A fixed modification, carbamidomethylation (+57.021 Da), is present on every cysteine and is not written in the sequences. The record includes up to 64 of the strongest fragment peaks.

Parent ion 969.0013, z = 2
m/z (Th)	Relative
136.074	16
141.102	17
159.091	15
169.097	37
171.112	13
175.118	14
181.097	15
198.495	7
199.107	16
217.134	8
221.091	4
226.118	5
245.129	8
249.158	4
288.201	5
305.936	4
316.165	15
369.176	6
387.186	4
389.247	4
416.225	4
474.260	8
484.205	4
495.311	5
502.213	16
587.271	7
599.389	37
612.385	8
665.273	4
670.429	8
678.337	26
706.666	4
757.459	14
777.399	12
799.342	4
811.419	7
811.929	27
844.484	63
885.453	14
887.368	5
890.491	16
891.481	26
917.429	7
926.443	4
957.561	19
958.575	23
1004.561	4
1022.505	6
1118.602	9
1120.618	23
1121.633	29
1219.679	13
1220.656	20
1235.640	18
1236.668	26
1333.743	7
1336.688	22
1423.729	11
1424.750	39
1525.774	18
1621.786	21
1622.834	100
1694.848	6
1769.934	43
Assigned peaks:
175.12  y1 +R
288.20  y2 +L
389.25  y3 +T
599.39  y5 +PL
670.43  y6 +A
757.46  y7 +S
844.48  y8 +S
957.56  y9 +L
1120.62  y10 +Y
1235.64  y11 +D
1336.69  y12 +T
1423.73  y13 +S
811.42  y15²⁺ +PT
169.10  b2 +AP
316.17  b3 +F
799.34  b8-H2O
141.10  a2
387.19  int PTST
502.21  int PTSTD
665.27  int PTSTDY
136.07  Y immonium
Peptide: APFPTSTDYLSSAPLTLR [99%]
Elemental formula: C88H137N21O28 | Theoretical neutral mass: 1935.9942 Da | Precursor error: -3.2 ppm | Share of listed intensity explained: 36% | Backbone bonds with an ion: 14 of 17 | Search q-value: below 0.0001 | Protein match: Scavenger mRNA decapping enzyme (SMACR_07057, A0A8S8ZF18) | Taxon: Sordaria macrospora | Observed mass: 1935.988 Da

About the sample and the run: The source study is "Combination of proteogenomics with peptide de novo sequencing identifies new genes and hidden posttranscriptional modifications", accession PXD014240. The origin of the sample is Sordaria macrospora. Enzyme: trypsin.